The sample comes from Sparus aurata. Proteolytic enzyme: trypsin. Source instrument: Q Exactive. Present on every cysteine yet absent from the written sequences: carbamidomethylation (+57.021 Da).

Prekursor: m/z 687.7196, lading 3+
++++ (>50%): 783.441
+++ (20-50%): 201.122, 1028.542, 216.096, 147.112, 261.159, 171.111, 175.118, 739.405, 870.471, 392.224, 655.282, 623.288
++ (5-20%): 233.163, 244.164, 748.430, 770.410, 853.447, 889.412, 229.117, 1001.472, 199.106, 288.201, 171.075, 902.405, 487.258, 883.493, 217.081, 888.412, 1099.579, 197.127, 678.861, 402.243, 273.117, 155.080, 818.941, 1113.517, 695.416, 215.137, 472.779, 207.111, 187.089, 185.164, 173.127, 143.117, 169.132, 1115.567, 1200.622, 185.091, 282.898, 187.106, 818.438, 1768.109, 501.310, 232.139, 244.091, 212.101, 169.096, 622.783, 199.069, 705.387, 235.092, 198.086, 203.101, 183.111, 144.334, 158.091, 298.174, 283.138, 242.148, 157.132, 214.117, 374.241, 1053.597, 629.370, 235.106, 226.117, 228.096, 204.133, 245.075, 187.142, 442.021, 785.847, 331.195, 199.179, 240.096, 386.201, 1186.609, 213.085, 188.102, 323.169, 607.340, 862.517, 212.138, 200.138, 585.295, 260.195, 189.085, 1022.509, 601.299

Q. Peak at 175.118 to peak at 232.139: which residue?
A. The gap comes to 57.021. The residue that fits is glycine (G), residue mass 57.021.

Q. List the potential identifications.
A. TPVKPPQITAGTSPGQVAVGR [almost certain, 99%]

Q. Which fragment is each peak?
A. y1-NH3 (158.091), a2 (171.111), y1 (175.118), b2 (199.106), y2 (232.139), PGQ internal (283.138), b3 (298.174), PPQ internal (323.169), y8^2 (392.224), y4 (402.243), b9-H2O^2 (472.779), y5 (501.310), y6 (629.370), b7 (748.430), y8 (783.441), y17^2 (818.438), y17^2 iso1 (818.941), y9-NH3 (853.447), y9 (870.471), y11 (1028.542), y12 (1099.579), y13 (1200.622)

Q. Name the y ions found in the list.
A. y1, y2, y4, y5, y6, y8, y9, y11, y12, y13 and y17.

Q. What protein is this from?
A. WD repeat-containing protein 91 (WDR91, A0A671VCJ1), residues 265 to 285.

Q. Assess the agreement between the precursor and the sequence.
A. Compared with the calculated m/z (687.7199), the error amounts to -0.4 ppm.

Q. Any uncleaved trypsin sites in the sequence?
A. None present.